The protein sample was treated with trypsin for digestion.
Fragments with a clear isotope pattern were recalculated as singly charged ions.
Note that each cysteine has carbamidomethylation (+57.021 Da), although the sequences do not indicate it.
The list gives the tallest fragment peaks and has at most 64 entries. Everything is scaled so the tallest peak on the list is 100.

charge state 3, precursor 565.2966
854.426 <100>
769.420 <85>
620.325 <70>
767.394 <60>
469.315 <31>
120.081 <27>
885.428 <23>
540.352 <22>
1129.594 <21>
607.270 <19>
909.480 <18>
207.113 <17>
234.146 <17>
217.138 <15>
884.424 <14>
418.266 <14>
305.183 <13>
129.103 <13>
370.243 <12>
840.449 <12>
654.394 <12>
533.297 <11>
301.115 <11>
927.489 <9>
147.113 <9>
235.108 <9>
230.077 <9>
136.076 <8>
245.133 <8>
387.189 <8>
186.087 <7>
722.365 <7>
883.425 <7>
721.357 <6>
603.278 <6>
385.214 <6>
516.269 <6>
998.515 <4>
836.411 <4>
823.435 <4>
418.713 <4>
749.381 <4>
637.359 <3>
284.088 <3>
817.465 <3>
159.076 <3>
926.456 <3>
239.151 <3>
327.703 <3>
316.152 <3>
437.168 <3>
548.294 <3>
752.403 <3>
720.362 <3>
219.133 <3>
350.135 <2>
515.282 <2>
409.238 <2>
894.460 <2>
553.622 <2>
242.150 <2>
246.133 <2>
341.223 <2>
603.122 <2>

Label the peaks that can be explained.
y1	147.113
y2	234.146
y3	305.183
y4	418.266
y5	533.297
y6	620.325
y7	767.394
y8	854.426
b3	370.243
b4	469.315
b5	540.352
b6	654.394
b6++	327.703
b7	769.420
b7++	385.214
b9	927.489
y1-H2O	129.103
y5-H2O	515.282
y5-NH3	516.269
y7-H2O	749.381
y8-H2O	836.411
y8-H2O++	418.713
b2-H2O	239.151
b8-NH3	823.435
b9-H2O	909.480
b14-NH3++	722.365
internal AS	159.076
internal AN	186.087
internal SF-CO	207.113
internal ND	230.077
internal SF	235.108
internal QI	242.150
internal AND	301.115
internal SDL	316.152
internal FSD	350.135
internal SDLA	387.189
internal SFSD	437.168
immonium F	120.081

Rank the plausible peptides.
1) KQIVANDASFSDLASK	99%

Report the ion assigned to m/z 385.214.
m/z 385.214: b7++, the first 7 residues (KQIVAND), charge 2+.

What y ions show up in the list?
y1, y2, y3, y4, y5, y6, y7 and y8.